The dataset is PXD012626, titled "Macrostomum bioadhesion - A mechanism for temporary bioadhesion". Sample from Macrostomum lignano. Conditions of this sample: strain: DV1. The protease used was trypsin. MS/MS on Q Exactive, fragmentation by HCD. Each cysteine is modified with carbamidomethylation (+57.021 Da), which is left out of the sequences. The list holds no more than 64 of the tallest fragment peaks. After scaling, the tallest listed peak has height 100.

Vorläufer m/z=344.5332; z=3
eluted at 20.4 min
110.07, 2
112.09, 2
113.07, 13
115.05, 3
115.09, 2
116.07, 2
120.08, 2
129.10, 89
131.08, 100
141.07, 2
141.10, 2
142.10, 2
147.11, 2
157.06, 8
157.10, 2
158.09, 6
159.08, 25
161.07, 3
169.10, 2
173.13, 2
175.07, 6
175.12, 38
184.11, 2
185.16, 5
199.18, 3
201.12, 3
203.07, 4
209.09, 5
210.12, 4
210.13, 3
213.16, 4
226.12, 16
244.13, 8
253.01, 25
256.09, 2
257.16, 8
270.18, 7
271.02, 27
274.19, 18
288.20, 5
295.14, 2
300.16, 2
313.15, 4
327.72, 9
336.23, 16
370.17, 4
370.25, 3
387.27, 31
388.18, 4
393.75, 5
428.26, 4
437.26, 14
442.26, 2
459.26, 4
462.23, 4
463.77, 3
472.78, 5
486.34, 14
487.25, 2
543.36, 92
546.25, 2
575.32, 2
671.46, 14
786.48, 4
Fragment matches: imm R-NH3 (112.09); GV-CO internal (129.10); a2 (131.08); b2-H2O (141.07); GV internal (157.10); y1-NH3 (158.09); b2 (159.08); SD-CO internal (175.07); y1 (175.12); VL-CO internal (185.16); SD internal (203.07); VL internal (213.16); DK internal (244.13); y2-NH3 (257.16); GVL internal (270.18); y2 (274.19); y6-NH3²⁺ (327.72); y6²⁺ (336.23); y3-NH3 (370.25); y3 (387.27); SDKG internal (388.18); y7²⁺ (393.75); y8-H2O²⁺ (428.26); y8²⁺ (437.26); y9-H2O²⁺ (463.77); y9²⁺ (472.78); y4 (486.34); y5 (543.36); b6 (546.25); y6 (671.46); y7 (786.48)
First choice: SASDKGVLVR (0.99)
Calculated mass: 1030.5771 Da
Intensity explained: 77%
Bond coverage: 9 of 9
Observed mass: 1030.578 Da
Stretches of unproven order: none